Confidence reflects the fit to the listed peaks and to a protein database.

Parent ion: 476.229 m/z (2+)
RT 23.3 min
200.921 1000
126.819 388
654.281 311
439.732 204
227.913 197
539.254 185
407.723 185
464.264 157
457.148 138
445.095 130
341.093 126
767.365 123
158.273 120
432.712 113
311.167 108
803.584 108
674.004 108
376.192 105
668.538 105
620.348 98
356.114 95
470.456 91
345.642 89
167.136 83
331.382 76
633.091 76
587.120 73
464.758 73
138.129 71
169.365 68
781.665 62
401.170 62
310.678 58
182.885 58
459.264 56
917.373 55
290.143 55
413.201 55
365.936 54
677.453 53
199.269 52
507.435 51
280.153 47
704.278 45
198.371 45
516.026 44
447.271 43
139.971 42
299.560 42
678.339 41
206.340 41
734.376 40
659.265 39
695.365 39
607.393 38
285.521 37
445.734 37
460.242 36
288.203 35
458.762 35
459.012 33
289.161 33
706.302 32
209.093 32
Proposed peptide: SPIDYSGGR
Reliability: strong
Mods: none
Chemical formula: C40H62N12O15
Bonds covered: 6 of 8
Source protein: Protein disulfide-isomerase (PDI, Q9GPH2)
Position in protein: 109-117
Neutral mass: 950.443 Da
Residues the ladder does not order: G7-R9
What each peak is:
m/z 654.281: y6
m/z 539.254: y5
m/z 767.365: y7
m/z 432.712: y8(2+)
m/z 376.192: y4
m/z 413.201: b4
m/z 289.161: y3

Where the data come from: Sample organism: Bombyx mori. Proteins extracted, separated by SDS-PAGE, in-gel digested; peptides analysed by shotgun nanoflow LC-MS/MS on an Ettan MDLC system coupled to an LTQ-Orbitrap. Enzyme: trypsin. The instrument used was LTQ Orbitrap.